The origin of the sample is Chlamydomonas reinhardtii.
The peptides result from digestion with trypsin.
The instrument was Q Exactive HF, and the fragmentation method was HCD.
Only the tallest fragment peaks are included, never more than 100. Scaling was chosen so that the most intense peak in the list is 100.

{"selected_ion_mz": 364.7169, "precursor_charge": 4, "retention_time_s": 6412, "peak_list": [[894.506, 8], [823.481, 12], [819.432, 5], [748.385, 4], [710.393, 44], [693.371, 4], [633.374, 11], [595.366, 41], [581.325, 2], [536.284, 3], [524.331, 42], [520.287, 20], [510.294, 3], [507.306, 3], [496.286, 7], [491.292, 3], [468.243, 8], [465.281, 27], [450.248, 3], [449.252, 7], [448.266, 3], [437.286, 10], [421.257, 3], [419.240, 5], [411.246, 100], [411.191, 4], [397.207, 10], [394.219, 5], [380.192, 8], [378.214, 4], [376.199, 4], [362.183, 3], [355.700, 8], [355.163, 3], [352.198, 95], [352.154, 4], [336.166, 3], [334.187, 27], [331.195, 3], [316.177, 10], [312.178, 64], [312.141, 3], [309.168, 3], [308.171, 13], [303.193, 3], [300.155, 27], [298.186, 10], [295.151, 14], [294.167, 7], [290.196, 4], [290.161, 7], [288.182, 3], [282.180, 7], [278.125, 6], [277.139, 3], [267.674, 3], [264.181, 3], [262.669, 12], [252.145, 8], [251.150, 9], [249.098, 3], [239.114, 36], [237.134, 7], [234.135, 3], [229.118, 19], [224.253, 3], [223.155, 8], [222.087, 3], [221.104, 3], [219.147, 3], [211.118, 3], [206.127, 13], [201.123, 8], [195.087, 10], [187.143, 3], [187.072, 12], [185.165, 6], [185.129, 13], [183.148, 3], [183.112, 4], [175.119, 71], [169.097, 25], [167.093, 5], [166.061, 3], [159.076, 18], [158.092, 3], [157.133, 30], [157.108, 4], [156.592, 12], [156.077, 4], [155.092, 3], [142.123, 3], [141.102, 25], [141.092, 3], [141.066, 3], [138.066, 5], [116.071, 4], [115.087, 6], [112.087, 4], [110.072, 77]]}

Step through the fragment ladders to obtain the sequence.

For the precursor at m/z 364.7169 in charge state 4+, the neutral mass is 1454.838 Da.

The y ladder begins at 19.018 (water plus a proton) and is read from the C-terminus:
y1 175.119: +156.101 = R
y2 312.178: +137.059 = H
y3 411.246: +99.068 = V
y4 524.331: +113.085 = L/I
y5 595.366: +71.035 = A
y6 710.393: +115.027 = D
y7 823.481: +113.088 = L/I
y8 894.506: +71.025 = A
Mass difference, last y ion to MH+: 561.34 = a gap that this step does not resolve

b ions, from the N-terminus, starting at a proton (1.007):
b(n) 352.198: +351.191 = a gap that this step does not resolve
b(n) 465.281: +113.083 = L/I
b(n) 633.374: +168.093 = a gap, perhaps A + P

From b 465.281, y 894.506 and the neutral mass: 97.07 = P

That gives <351.191>LPALDALVHR; these steps do not settle the rest. Mass does not tell L from I, so L stands for either.

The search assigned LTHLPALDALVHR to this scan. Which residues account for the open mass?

LTH weighs 351.191, for the gap of 351.191.
Peptide mass: 1454.836 Da (calculated).

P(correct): 0.99
Peak assignments:
m/z 110.072: immonium H
m/z 112.087: immonium R-NH3
m/z 141.102: int PA-CO
m/z 156.592: y2++
m/z 157.108: y1-H2O+
m/z 157.133: int AL-CO
m/z 158.092: y1-NH3+
m/z 159.076: int DA-CO
m/z 169.097: int PA
m/z 175.119: y1+
m/z 185.129: int AL
m/z 187.072: int DA
m/z 187.143: a2+
m/z 201.123: int LD-CO
m/z 206.127: y3++
m/z 211.118: int TH-CO
m/z 221.104: int TH-H2O
m/z 223.155: int HL-CO
m/z 229.118: int LD
m/z 237.134: int VH
m/z 239.114: int TH
m/z 251.150: int HL
m/z 262.669: y4++
m/z 282.180: int LPA
m/z 294.167: y2-H2O+
m/z 295.151: y2-NH3+
m/z 298.186: y5++
m/z 300.155: int ALD
m/z 312.178: y2+
m/z 331.195: y9+++
m/z 334.187: b3-H2O+
m/z 352.198: b3+
m/z 355.700: y6++
m/z 394.219: y3-NH3+
m/z 397.207: int PALD
m/z 411.246: y3+
m/z 419.240: int HLPA
m/z 421.257: int ALVH
m/z 437.286: a4+
m/z 449.252: int THLP
m/z 465.281: b4+
m/z 468.243: int PALDA
m/z 496.286: y9++
m/z 507.306: y4-NH3+
m/z 524.331: y4+
m/z 581.325: int PALDAL
m/z 595.366: y5+
m/z 633.374: b6+
m/z 693.371: y6-NH3+
m/z 710.393: y6+
m/z 823.481: y7+
m/z 894.506: y8+